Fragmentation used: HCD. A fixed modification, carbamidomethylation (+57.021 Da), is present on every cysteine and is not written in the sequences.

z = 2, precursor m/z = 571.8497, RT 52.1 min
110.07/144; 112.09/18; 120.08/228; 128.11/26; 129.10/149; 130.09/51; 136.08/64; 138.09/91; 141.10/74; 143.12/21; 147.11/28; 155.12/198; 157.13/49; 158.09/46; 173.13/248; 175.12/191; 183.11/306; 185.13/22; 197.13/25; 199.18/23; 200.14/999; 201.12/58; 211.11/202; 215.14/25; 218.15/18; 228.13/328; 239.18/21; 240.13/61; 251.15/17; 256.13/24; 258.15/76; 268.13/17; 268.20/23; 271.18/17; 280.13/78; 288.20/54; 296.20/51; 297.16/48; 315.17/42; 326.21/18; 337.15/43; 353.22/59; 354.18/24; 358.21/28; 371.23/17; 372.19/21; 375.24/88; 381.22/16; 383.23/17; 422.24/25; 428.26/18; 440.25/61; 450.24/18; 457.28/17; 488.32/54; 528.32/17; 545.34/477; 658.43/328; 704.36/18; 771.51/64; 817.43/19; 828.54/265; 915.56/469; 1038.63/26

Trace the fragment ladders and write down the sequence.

The precursor ion (m/z 571.8497, charge 2+) has a neutral mass of 1141.685 Da.

y fragments, read from the C-terminus, starting with one water and one proton (19.018):
y1 175.12: +156.10 = R
y2 288.20: +113.08 = L/I
y3 375.24: +87.04 = S
y4 488.32: +113.08 = L/I
y5 545.34: +57.02 = G
y6 658.43: +113.09 = L/I
y7 771.51: +113.08 = L/I
y8 828.54: +57.03 = G
y9 915.56: +87.02 = S
Last y ion to whole peptide (MH+): 227.13 = a mass that would fit A + R, or L/I + N, or Q + V

The b series goes from the N-terminus, and its starting value is a proton (1.007):
b2 228.13: +227.12 = a mass that would fit A + R, or L/I + N, or Q + V
b3 315.17: +87.04 = S
b4 372.19: +57.02 = G

That gives [gap 227.12]SGLLGLSLR; these steps do not settle the rest. L is written for L/I.

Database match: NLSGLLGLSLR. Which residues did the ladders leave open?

NL accounts for the 227.12 gap (calc. 227.127).
Its calculated mass is 1141.682 Da, and the precursor gives 1141.685.

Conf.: 0.99
What each peak is: immonium R-NH3 (112.09), y1-NH3 (158.09), int. LS-CO (173.13), y1 (175.12), int. LS-H2O (183.11), a2 (200.14), int. LS (201.12), b2-NH3 (211.11), b2 (228.13), int. LSG-H2O (240.13), int. LSG (258.15), y2-NH3 (271.18), y2 (288.20), b3-H2O (297.16), b3 (315.17), b4-H2O (354.18), y3-NH3 (358.21), int. LSGL (371.23), b4 (372.19), y3 (375.24), y4 (488.32), y5-NH3 (528.32), y5 (545.34), y6 (658.43), y7 (771.51), y8 (828.54), y9 (915.56)